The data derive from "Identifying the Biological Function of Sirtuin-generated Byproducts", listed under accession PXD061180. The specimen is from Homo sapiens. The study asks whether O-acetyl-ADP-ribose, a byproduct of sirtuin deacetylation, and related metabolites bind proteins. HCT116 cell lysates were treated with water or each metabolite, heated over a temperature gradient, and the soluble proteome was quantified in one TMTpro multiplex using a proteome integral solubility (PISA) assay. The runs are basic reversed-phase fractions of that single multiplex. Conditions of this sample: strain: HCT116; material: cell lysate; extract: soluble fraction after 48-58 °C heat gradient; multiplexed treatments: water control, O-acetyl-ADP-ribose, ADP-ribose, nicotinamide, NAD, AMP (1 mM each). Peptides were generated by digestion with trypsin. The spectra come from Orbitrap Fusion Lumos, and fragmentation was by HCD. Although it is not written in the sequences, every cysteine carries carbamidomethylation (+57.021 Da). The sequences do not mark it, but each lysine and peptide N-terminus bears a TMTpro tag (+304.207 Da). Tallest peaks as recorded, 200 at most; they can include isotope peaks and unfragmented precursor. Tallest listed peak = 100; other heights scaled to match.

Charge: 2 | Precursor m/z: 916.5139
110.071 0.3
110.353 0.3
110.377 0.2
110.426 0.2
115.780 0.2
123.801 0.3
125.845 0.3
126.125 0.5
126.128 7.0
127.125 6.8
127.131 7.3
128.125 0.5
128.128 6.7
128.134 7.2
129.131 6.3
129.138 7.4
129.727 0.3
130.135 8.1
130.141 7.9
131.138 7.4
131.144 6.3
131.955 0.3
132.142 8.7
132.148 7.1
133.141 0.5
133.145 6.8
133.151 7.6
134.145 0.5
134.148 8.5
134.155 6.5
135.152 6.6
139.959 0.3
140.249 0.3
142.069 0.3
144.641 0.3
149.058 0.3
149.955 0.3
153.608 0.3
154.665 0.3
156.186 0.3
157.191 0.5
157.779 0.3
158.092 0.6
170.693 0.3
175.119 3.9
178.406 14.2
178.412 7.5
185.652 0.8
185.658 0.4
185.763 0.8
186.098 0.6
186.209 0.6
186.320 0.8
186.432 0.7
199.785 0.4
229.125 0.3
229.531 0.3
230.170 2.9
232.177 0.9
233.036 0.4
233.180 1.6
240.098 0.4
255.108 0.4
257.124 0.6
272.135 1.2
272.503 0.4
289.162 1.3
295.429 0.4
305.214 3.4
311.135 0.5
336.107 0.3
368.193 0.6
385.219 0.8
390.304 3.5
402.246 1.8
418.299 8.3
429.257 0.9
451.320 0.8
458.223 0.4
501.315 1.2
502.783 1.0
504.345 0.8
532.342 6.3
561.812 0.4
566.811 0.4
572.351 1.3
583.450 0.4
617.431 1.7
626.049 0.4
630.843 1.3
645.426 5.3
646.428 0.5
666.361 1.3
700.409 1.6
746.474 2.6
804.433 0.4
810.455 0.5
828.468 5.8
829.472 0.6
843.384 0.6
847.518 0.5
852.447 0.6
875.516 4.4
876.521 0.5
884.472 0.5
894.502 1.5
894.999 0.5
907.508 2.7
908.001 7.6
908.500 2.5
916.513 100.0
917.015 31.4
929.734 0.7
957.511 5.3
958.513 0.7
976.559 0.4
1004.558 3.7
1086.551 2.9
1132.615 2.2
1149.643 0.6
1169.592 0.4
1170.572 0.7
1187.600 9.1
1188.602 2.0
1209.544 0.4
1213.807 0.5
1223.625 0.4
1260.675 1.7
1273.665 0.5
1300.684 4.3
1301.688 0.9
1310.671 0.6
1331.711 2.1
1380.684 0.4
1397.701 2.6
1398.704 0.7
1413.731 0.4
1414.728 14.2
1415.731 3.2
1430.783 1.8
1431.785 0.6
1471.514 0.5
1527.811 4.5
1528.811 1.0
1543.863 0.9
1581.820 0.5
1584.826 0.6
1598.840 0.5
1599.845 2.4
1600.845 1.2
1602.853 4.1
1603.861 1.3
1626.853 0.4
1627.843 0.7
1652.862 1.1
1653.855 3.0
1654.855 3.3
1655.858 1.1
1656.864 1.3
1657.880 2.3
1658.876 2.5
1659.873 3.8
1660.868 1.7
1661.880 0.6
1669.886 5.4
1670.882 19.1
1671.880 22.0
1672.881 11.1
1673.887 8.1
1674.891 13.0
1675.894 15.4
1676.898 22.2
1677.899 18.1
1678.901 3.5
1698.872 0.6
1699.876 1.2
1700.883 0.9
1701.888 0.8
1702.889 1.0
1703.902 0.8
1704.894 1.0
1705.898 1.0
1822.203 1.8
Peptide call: LNITEEQQAVLNR
Estimated confidence: secure, 99%
Mods: only the fixed ones
Calculated monoisotopic mass: 1831.0124 Da
Error: +0.5 ppm
Explained intensity: 62%
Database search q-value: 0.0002
Protein match: Echinoderm microtubule-associated protein-like 1 (EML1, O00423)
Position in protein: 66-78
Peaks accounted for: 126.125 reporter ion; 126.128 reporter ion; 127.125 reporter ion; 127.131 reporter ion; 128.125 reporter ion; 128.128 reporter ion; 128.134 reporter ion; 129.131 reporter ion; 129.138 reporter ion; 130.135 reporter ion; 130.141 reporter ion; 131.138 reporter ion; 131.144 reporter ion; 132.142 reporter ion; 132.148 reporter ion; 133.141 reporter ion; 133.145 reporter ion; 133.151 reporter ion; 134.145 reporter ion; 134.148 reporter ion; 134.155 reporter ion; 135.152 reporter ion; 158.092 y1-NH3; 175.119 y1; 272.135 y2-NH3; 289.162 y2; 305.214 tag ion; 385.219 y3-NH3; 390.304 a1; 402.246 y3; 418.299 b1; 458.223 int NITE; 501.315 y4; 504.345 a2; 532.342 b2; 572.351 y5; 617.431 a3; 645.426 b3; 646.428 b3 M+1; 700.409 y6; 746.474 b4; 828.468 y7; 829.472 y7 M+1; 847.518 a5; 875.516 b5; 876.521 b5 M+1; 907.508 precursor-H2O^2; 908.001 precursor-NH3^2; 908.500 precursor-NH3^2 M+1; 916.513 precursor^2; 917.015 precursor^2 M+1; 957.511 y8; 958.513 y8 M+1; 976.559 a6; 1004.558 b6; 1086.551 y9; 1132.615 b7; 1169.592 y10-H2O; 1170.572 y10-NH3; 1187.600 y10; 1188.602 y10 M+1; 1260.675 b8; 1300.684 y11; 1301.688 y11 M+1; 1331.711 b9; 1397.701 y12-NH3; 1398.704 y12-NH3 M+1; 1414.728 y12; 1415.731 y12 M+1; 1430.783 b10; 1431.785 b10 M+1; 1543.863 b11